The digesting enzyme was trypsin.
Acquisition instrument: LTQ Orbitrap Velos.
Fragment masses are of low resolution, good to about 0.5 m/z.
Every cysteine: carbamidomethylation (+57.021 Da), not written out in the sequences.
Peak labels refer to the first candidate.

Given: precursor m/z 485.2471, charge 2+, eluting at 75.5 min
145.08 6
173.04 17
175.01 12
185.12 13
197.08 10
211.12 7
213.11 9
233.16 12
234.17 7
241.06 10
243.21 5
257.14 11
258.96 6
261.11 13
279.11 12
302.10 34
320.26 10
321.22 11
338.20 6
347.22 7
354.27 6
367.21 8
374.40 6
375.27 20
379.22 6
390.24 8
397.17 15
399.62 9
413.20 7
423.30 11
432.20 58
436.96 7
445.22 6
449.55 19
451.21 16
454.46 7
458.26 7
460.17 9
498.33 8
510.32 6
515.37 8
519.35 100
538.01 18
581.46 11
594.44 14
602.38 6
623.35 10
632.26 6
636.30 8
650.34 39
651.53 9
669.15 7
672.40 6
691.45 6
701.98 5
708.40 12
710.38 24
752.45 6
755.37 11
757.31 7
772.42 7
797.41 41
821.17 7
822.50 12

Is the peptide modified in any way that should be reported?
No, nothing to report.

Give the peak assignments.
- 175.01: y1
- 375.27: y3
- 432.20: y4
- 519.35: y5
- 650.34: y6
- 797.41: y7
- 173.04: b2
- 320.26: b3
- 451.21: b4
- 632.26: y6-H2O
- 302.10: b3-H2O
- 145.08: a2
- 651.53: y6 isotope

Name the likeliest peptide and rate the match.
1. ATFMSGSIR (prob. 99%)

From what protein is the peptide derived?
Uncharacterized protein (CGC20_36900, A0A504X1Y7), residues 174 to 182 (other genes whose proteins hold it: 2).

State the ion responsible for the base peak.
The signal at m/z 519.35 is annotated y5: the last 5 residues (SGSIR), charge 1+.

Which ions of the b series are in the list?
b2, b3 and b4.

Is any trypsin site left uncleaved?
No site was missed.